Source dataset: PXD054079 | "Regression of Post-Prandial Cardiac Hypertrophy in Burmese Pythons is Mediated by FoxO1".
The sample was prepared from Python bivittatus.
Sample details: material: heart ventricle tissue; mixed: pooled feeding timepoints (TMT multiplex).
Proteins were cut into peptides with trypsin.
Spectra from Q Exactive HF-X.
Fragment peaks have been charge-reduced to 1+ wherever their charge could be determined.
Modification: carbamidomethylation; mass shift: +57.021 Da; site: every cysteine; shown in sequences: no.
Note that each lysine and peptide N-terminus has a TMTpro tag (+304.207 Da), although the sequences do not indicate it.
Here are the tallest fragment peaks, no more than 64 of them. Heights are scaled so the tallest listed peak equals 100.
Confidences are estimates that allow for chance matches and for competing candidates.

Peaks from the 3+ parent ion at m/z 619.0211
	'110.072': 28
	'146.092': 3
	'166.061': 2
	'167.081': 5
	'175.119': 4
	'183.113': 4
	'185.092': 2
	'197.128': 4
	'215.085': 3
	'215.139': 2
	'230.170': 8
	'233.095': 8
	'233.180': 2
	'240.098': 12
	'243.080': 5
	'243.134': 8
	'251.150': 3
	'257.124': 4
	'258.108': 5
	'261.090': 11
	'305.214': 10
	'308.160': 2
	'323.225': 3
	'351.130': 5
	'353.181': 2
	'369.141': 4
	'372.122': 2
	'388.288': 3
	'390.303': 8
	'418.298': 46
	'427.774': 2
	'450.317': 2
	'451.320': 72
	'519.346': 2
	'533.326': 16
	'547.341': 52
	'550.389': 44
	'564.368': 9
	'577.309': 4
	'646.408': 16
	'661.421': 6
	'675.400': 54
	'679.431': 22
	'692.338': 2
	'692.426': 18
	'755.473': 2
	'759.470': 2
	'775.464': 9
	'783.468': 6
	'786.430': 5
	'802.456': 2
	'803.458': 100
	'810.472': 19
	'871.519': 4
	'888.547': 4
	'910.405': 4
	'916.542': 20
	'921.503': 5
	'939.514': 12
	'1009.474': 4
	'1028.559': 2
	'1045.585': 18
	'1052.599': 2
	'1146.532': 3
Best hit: IEQQIEMEVK
Posterior probability: 99%
Lower-ranked matches: nothing close
Molecular formula: C69[13C]14H141N15[15N]4O25S; Monoisotopic mass: 1854.0418 Da; Precursor mass error: -0.2 ppm; Explained intensity: 76%; Cleavages seen: 9 of 9; From protein: Titin (TTN, A0A9F5I8Y1); Location: 3542-3551; Organism: Python bivittatus; Order taken from the database: none
Peaks accounted for:
	'110.072': 28 [n/a]
	'146.092': 3 [n/a]
	'166.061': 2 [n/a]
	'167.081': 5 [n/a]
	'175.119': 4 [n/a]
	'183.113': 4 [n/a]
	'185.092': 2 [n/a]
	'197.128': 4 [n/a]
	'215.085': 3 [n/a]
	'215.139': 2 [int(IE-28)]
	'230.170': 8 [n/a]
	'233.095': 8 [int(EM-28)]
	'233.180': 2 [n/a]
	'240.098': 12 [int(EQ-18)]
	'243.080': 5 [int(EM-18)]
	'243.134': 8 [int(IE)]
	'251.150': 3 [n/a]
	'257.124': 4 [int(QQ)]
	'258.108': 5 [int(EQ)]
	'261.090': 11 [int(EM)]
	'305.214': 10 [whole tag]
	'308.160': 2 [n/a]
	'323.225': 3 [n/a]
	'351.130': 5 [n/a]
	'353.181': 2 [n/a]
	'369.141': 4 [n/a]
	'372.122': 2 [n/a]
	'388.288': 3 [n/a]
	'390.303': 8 [a1]
	'418.298': 46 [b1]
	'427.774': 2 [n/a]
	'450.317': 2 [n/a]
	'451.320': 72 [y1]
	'519.346': 2 [a2]
	'533.326': 16 [n/a]
	'547.341': 52 [b2]
	'550.389': 44 [y2]
	'564.368': 9 [n/a]
	'577.309': 4 [n/a]
	'646.408': 16 [n/a]
	'661.421': 6 [y3-18]
	'675.400': 54 [b3]
	'679.431': 22 [y3]
	'692.338': 2 [n/a]
	'692.426': 18 [n/a]
	'755.473': 2 [n/a]
	'759.470': 2 [n/a]
	'775.464': 9 [a4]
	'783.468': 6 [n/a]
	'786.430': 5 [b4-17]
	'802.456': 2 [n/a]
	'803.458': 100 [b4]
	'810.472': 19 [y4]
	'871.519': 4 [n/a]
	'888.547': 4 [a5]
	'910.405': 4 [n/a]
	'916.542': 20 [b5]
	'921.503': 5 [y5-18]
	'939.514': 12 [y5]
	'1009.474': 4 [n/a]
	'1028.559': 2 [b6-17]
	'1045.585': 18 [b6]
	'1052.599': 2 [y6]
	'1146.532': 3 [n/a]